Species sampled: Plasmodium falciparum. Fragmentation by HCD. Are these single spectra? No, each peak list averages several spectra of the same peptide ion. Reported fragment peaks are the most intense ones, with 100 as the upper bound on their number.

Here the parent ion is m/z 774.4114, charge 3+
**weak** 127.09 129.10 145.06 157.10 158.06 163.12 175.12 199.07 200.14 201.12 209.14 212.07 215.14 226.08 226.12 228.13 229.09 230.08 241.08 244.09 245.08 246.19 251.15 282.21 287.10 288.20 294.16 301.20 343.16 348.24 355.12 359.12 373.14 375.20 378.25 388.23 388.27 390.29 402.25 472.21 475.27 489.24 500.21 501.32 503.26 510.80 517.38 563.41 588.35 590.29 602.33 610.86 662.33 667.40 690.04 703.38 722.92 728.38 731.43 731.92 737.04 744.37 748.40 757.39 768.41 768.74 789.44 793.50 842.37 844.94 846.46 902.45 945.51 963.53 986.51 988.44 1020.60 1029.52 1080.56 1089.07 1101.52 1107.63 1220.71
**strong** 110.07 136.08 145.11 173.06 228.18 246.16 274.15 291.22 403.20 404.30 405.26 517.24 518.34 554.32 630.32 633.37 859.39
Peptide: (+144.10)-EENLNDELLSK(+144.10)DDINK(+144.10) - 99%
Calculated mass: 2320.2124 Da
Residues the ladder does not order: none
Annotation:
| m/z | ion |
|---|---|
| 145.11 | tag ion |
| 200.14 | int. NL-CO |
| 201.12 | int. LS |
| 226.08 | int. EN-H2O |
| 228.13 | int. NL |
| 230.08 | int. ND |
| 244.09 | int. EN |
| 245.08 | int. DE |
| 246.16 | a1 |
| 274.15 | b1 |
| 291.22 | y1 |
| 343.16 | int. LND |
| 359.12 | int. NDE |
| 375.20 | a2 |
| 388.23 | y2-NH3 |
| 403.20 | b2 |
| 405.26 | y2 |
| 472.21 | int. LNDE |
| 475.27 | int. SK(+144.10)D |
| 489.24 | a3 |
| 500.21 | b3-NH3 |
| 501.32 | y3-NH3 |
| 503.26 | int. K(+144.10)DD |
| 510.80 | y6²⁺ |
| 517.24 | b3 |
| 518.34 | y3 |
| 554.32 | y7²⁺ |
| 588.35 | int. LSK(+144.10)D |
| 590.29 | int. SK(+144.10)DD |
| 602.33 | a4 |
| 610.86 | y8²⁺ |
| 630.32 | b4 |
| 633.37 | y4 |
| 667.40 | y9²⁺ |
| 722.92 | y10-H2O²⁺ |
| 731.92 | y10²⁺ |
| 744.37 | b5 |
| 748.40 | y5 |
| 768.41 | parent-H2O³⁺ |
| 768.74 | parent-NH3³⁺ |
| 789.44 | y11²⁺ |
| 842.37 | b6-NH3 |
| 844.94 | b12²⁺ |
| 846.46 | y12²⁺ |
| 859.39 | b6 |
| 902.45 | b13²⁺ |
| 988.44 | b7 |
| 1020.60 | y6 |
| 1101.52 | b8 |
| 1107.63 | y7 |
| 1220.71 | y8 |